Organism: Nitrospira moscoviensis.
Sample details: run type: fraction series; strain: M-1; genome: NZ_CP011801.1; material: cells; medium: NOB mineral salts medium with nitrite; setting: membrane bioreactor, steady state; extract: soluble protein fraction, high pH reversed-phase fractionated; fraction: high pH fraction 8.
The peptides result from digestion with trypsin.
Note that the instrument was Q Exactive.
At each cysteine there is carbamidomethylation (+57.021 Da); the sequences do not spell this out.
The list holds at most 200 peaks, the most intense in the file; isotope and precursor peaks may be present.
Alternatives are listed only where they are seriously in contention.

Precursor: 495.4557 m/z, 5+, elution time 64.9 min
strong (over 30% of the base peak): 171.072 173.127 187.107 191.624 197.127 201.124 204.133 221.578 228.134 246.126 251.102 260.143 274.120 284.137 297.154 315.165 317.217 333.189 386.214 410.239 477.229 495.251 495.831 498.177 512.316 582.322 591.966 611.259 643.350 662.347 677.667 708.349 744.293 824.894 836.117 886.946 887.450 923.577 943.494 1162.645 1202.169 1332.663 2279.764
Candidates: {"AGVSICIDNMHIPTKKEDFIGK": "probable, 90%"}
Formula: C108H177N29O33S2 | Bonds covered: 8 of 21 | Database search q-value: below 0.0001 | Species: Nitrospira moscoviensis | Stretches of unproven order: A1-V3, I5-C6, D8-I12, P13-K16, E17-F19, G21-K22
Assignments:
204.133,y2
317.217,y3
708.349,y6
1162.645,y10
886.946,y15²⁺
943.494,y16²⁺
228.134,b3
315.165,b4
187.107,y2-NH3
297.154,b4-H2O
410.239,b5-H2O
498.177,internal DNMH
887.450,y15²⁺ isotope